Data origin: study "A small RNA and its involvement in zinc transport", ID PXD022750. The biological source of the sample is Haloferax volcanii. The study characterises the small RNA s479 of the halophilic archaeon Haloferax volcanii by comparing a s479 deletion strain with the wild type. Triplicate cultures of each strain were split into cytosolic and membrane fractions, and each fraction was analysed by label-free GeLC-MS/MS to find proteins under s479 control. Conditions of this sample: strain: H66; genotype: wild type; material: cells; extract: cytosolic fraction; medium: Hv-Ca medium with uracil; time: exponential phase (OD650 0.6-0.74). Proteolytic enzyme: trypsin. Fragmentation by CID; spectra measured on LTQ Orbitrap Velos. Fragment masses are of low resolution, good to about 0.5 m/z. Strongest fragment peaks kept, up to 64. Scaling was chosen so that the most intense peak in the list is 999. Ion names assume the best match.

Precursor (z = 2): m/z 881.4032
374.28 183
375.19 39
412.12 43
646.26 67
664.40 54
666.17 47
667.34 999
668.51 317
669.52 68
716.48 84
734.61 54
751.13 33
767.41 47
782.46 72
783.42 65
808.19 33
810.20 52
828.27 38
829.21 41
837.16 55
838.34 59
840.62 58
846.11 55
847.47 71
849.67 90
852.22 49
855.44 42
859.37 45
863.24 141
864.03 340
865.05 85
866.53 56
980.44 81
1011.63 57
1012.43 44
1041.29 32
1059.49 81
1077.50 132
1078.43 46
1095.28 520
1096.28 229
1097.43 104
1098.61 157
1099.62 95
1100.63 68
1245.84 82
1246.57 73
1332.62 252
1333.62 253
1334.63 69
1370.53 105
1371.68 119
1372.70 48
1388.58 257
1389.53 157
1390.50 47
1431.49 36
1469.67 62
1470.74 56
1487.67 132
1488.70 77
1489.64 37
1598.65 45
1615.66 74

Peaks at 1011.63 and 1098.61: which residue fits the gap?
They sit 86.98 apart, and that matches serine (S) (residue mass 87.03).

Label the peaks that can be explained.
374.28 [y3], 667.34 [y6], 782.46 [y7], 1011.63 [y9], 1098.61 [y10], 1245.84 [y11], 1332.62 [y12], 716.48 [y13++], 664.40 [b7], 751.13 [b8], 980.44 [b10], 1095.28 [b11], 1388.58 [b14], 1487.67 [b15], 1615.66 [b16], 412.12 [b5-H2O], 646.26 [b7-H2O], 847.47 [b9-H2O], 1077.50 [b11-H2O], 1370.53 [b14-H2O], 1371.68 [b14-NH3], 1469.67 [b15-H2O], 1598.65 [b16-NH3], 375.19 [y3 isotope], 668.51 [y6 isotope], 1012.43 [y9 isotope], 1096.28 [b11 isotope], 1099.62 [y10 isotope], 1333.62 [y12 isotope], 1372.70 [b14-NH3 isotope], 1389.53 [b14 isotope], 1488.70 [b15 isotope]

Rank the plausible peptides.
DGGTVSM(+15.99)SNDDPPVVQK
Confidence: 99%

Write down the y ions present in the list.
y3, y6, y7, y9, y10, y11, y12 and y13.

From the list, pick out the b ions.
b7, b8, b10, b11, b14, b15 and b16.

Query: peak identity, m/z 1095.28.
m/z: 1095.28 | Ion: b11 | Description: the first 11 residues (DGGTVSMSNDD), charge 1+

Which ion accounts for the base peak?
At m/z 667.34: y6, corresponding to the last 6 residues (PPVVQK), charge 1+.